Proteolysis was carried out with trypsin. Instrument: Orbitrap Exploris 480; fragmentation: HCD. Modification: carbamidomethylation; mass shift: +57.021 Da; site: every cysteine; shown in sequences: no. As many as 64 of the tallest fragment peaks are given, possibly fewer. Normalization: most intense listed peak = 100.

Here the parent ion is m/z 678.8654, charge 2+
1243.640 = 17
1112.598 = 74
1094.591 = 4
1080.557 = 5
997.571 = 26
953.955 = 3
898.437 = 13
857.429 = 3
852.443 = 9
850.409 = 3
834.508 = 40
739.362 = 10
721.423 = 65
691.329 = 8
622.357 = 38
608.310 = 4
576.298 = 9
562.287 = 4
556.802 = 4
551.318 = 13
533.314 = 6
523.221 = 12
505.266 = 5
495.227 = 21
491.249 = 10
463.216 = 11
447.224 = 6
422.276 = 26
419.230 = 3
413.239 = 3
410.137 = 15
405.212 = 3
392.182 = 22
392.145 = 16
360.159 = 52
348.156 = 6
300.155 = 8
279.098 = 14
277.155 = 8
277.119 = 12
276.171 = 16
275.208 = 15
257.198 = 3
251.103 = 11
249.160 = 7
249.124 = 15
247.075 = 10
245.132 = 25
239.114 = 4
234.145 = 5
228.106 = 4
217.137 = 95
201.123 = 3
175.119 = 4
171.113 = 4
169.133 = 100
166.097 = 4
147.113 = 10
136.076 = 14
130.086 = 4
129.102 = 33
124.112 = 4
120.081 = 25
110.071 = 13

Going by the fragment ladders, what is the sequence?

Precursor neutral mass is 1355.716 Da (m/z 678.8654, charge state 2+).

y series, C-terminal end first, starting from the mass of water plus a proton (19.018):
y1 147.113: +128.095 = K
y2 275.208: +128.095 = K
y3 422.276: +147.068 = F
y4 551.318: +129.042 = E
y5 622.357: +71.039 = A
y6 721.423: +99.066 = V
y7 834.508: +113.085 = L/I
y8 997.571: +163.063 = Y
y9 1112.598: +115.027 = D
y10 1243.640: +131.042 = M
Taking the last y ion from MH+ leaves 113.08 = L/I

b ions, from the N-terminus, starting at a proton (1.007):
b2 245.132: +244.125 = tentatively F + P, or L/I + M, order unknown
b3 360.159: +115.027 = D
b4 523.221: +163.062 = Y

Record: peptide LMDYIVAEFKK, matched; mass 1355.716 Da, calculated. The mass differences alone cannot distinguish L from I.

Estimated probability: 99%
Fragment annotation: 120.08 = imm. F | 129.10 = y1-H2O | 130.09 = y1-NH3 | 136.08 = imm. Y | 147.11 = y1 | 171.11 = int. VA | 217.14 = a2 | 245.13 = b2 | 247.08 = int. MD | 249.12 = int. EF-CO | 249.16 = int. YI-CO | 251.10 = int. DY-CO | 257.20 = y2-H2O | 275.21 = y2 | 276.17 = int. FK | 277.12 = int. EF | 277.16 = int. YI | 279.10 = int. DY | 300.16 = int. VAE | 348.16 = int. AEF | 360.16 = b3 | 392.18 = int. DYI | 405.21 = int. EFK | 410.14 = int. MDY | 413.24 = int. IVAE | 422.28 = y3 | 447.22 = int. VAEF | 491.25 = int. DYIV | 495.23 = a4 | 523.22 = b4 | 551.32 = y4 | 556.80 = y9++ | 622.36 = y5 | 721.42 = y6 | 834.51 = y7 | 997.57 = y8 | 1094.59 = y9-H2O | 1112.60 = y9 | 1243.64 = y10